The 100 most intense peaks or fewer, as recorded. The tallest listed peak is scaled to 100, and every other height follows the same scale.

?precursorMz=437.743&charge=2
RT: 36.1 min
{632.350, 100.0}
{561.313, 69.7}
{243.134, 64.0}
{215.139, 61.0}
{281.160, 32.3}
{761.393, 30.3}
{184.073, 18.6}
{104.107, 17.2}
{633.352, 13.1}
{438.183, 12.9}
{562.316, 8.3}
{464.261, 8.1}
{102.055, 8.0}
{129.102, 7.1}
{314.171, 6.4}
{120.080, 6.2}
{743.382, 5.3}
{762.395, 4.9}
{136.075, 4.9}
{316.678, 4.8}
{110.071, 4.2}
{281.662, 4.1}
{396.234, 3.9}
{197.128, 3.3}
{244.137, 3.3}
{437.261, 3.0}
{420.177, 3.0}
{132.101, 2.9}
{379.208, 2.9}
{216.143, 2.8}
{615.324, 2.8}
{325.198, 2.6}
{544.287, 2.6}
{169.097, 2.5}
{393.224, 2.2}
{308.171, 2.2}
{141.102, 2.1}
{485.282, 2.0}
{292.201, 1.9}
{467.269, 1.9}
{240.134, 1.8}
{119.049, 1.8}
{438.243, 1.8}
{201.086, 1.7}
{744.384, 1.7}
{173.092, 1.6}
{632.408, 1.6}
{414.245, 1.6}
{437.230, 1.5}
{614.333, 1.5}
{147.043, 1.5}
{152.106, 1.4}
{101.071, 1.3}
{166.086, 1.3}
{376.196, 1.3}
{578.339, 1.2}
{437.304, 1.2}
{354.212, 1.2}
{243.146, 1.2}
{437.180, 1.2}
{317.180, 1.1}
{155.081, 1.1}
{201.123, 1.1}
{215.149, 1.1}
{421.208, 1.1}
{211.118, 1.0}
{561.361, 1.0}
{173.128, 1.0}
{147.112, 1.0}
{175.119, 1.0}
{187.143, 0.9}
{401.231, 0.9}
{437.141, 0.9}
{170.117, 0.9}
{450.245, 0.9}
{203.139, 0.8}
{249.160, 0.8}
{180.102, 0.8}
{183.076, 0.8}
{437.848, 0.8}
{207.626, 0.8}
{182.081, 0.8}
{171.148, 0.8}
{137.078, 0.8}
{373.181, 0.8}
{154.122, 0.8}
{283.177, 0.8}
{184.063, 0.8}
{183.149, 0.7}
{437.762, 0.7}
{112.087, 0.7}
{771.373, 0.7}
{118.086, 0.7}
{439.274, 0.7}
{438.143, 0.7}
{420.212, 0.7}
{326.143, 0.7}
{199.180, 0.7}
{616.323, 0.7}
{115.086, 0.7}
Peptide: LEAPARAF [0.99]
PTMs: none
Chemical formula: C40H63N11O11
Calculated monoisotopic mass: 873.4709 Da
Cleavages seen: 6 of 7
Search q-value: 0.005
From protein: Carbohydrate deacetylase (YDJC, A8MPS7)
Protein positions: 173-180
Neutral mass: 873.471 Da
Fragment ions: 102.06 (imm E), 112.09 (imm R-NH3), 120.08 (imm F), 141.10 (internal AP-CO), 166.09 (y1), 169.10 (internal AP), 173.09 (internal EA-CO), 183.08 (internal EA-H2O), 201.09 (internal EA), 215.14 (a2), 216.14 (a2 isotope), 240.13 (internal APA), 243.13 (b2), 244.14 (b2 isotope), 281.16 (y5++), 281.66 (y5++ isotope), 314.17 (b3), 316.68 (y6++), 317.18 (y6++ isotope), 325.20 (internal PAR), 376.20 (y3-NH3), 393.22 (y3), 396.23 (internal APAR), 464.26 (y4), 544.29 (y5-NH3), 561.31 (y5), 562.32 (y5 isotope), 615.32 (y6-NH3), 616.32 (y6-NH3 isotope), 632.35 (y6), 633.35 (y6 isotope), 743.38 (y7-H2O), 744.38 (y7-H2O isotope), 761.39 (y7), 762.40 (y7 isotope)

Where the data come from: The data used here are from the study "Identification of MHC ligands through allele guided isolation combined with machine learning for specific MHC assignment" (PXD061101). The biological source of the sample is Homo sapiens. Measurement was carried out with no protease digestion. The spectra come from Q Exactive, and fragmentation was by HCD.